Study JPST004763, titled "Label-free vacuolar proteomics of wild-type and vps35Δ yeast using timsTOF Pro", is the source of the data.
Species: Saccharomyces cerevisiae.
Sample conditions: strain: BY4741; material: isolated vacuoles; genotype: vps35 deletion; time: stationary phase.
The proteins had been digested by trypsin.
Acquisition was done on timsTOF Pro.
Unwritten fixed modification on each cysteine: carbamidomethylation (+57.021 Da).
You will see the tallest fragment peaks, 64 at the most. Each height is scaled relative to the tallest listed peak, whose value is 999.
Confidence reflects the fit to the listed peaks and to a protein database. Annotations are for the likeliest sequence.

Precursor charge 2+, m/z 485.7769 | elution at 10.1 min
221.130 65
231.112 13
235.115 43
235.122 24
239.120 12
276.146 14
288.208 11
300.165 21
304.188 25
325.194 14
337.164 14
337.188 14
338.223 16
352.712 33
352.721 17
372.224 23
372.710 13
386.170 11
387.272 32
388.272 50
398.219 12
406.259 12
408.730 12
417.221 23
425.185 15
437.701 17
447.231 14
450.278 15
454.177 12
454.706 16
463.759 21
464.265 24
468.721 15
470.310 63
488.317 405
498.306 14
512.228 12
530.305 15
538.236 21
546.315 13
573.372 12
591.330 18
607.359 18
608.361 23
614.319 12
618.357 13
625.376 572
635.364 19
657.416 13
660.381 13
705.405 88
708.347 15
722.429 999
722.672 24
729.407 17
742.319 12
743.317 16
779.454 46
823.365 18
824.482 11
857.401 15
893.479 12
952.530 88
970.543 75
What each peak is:
221.13: a2
231.11: b2-H2O
288.21: y2
304.19: y5-H2O++
352.71: y6-H2O++
387.27: y3
470.31: y4-H2O
488.32: y4
607.36: y5-H2O
608.36: y5-NH3
625.38: y5
705.41: y6-NH3
722.43: y6
970.54: precursor
Top hit: FTPHTVIR
Confidence: firm, 99%
Chemical formula: C45H71N13O11
Theoretical neutral mass: 969.5396 Da
Backbone bonds with an ion: 5 of 7
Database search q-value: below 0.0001
Residues the ladder does not order: F1-T2, I7-R8